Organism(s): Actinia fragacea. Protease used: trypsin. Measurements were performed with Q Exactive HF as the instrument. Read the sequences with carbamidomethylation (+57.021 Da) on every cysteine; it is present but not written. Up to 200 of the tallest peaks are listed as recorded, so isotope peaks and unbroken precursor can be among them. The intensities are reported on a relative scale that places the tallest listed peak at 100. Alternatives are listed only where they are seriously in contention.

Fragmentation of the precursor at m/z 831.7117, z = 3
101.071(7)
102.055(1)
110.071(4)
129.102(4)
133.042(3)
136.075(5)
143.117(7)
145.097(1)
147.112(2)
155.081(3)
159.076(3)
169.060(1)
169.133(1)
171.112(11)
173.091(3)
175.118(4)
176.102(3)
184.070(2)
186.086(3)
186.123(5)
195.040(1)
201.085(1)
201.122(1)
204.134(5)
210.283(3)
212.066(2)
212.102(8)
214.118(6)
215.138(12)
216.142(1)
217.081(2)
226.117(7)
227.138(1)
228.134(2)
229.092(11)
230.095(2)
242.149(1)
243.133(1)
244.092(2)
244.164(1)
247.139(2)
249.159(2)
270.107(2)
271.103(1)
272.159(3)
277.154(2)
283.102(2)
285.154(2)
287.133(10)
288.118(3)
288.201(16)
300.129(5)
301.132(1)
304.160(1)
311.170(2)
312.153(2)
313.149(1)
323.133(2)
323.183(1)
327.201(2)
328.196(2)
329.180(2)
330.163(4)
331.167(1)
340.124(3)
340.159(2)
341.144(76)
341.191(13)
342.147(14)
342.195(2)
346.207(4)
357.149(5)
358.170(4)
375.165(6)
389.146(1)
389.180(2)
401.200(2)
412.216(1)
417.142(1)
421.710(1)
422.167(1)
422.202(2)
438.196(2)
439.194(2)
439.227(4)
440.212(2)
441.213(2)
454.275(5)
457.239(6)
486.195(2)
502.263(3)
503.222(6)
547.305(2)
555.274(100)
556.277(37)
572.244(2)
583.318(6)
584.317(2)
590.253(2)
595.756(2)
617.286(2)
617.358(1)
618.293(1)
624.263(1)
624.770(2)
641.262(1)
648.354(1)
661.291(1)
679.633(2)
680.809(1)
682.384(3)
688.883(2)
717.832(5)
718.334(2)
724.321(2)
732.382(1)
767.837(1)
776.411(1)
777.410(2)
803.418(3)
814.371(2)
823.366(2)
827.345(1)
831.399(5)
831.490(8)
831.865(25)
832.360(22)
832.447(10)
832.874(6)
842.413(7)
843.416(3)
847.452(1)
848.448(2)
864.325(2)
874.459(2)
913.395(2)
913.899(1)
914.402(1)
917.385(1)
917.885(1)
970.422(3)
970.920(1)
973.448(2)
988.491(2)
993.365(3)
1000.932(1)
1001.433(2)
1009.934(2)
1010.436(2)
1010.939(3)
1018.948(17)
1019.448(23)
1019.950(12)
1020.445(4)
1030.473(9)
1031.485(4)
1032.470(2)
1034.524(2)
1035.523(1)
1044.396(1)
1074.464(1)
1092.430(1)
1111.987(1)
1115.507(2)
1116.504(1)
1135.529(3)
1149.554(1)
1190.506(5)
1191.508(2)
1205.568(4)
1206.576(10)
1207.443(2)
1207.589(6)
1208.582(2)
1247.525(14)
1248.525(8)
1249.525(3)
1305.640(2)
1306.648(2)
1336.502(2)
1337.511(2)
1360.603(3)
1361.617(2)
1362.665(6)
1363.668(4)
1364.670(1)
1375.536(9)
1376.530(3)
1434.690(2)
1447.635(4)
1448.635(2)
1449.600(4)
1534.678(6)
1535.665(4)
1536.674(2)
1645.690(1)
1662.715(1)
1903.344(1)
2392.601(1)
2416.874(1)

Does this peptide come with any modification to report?
No modification to report.

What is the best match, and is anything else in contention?
VATGQPNYQSSLGCGMCVEIHGK
Probability: 99%

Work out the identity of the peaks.
* 147.112 = y1
* 204.134 = y2
* 341.191 = y3
* 454.275 = y4
* 583.318 = y5
* 682.384 = y6
* 842.413 = y7
* 421.710 = y7^2
* 973.448 = y8
* 1030.473 = y9
* 1190.506 = y10
* 595.756 = y10^2
* 1247.525 = y11
* 624.263 = y11^2
* 1360.603 = y12
* 680.809 = y12^2
* 1447.635 = y13
* 724.321 = y13^2
* 1534.678 = y14
* 767.837 = y14^2
* 913.395 = y16^2
* 970.422 = y17^2
* 1018.948 = y18^2
* 171.112 = b2
* 272.159 = b3
* 329.180 = b4
* 457.239 = b5
* 129.102 = y1-H2O
* 186.123 = y2-H2O
* 323.183 = y3-H2O
* 1645.690 = y15-NH3
* 1009.934 = y18-H2O^2
* 1074.464 = y19-NH3^2
* 311.170 = b4-H2O
* 439.227 = b5-H2O
* 440.212 = b5-NH3
* 814.371 = b8-NH3
* 1115.507 = b11-H2O
* 143.117 = a2
* 244.164 = a3
* 287.133 = int TGQ
* 340.159 = int QPN
* 358.170 = int ATGQ
* 375.165 = int PNY
* 389.146 = int CVE
* 503.222 = int QPNY
* 590.253 = int PNYQS
* 101.071 = imm. Q
* 102.055 = imm. E
* 110.071 = imm. H
* 133.042 = imm. C(cam)
* 136.075 = imm. Y
* 342.195 = y3 13C
* 584.317 = y5 13C
* 624.770 = y11^2 13C
* 843.416 = y7 13C
* 913.899 = y16^2 13C
* 914.402 = y16^2 13C2
* 970.920 = y17^2 13C
* 1010.436 = y18-H2O^2 13C
* 1010.939 = y18-H2O^2 13C2
* 1019.448 = y18^2 13C
* 1019.950 = y18^2 13C2
* 1020.445 = y18^2 13C3
* 1031.485 = y9 13C
* 1116.504 = b11-H2O 13C
* 1191.508 = y10 13C
* 1248.525 = y11 13C
* 1249.525 = y11 13C2
* 1361.617 = y12 13C
* 1448.635 = y13 13C

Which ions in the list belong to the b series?
b2, b3, b4 and b5.

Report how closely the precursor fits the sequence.
With a calculated m/z of 831.7155, the error comes to -4.6 ppm.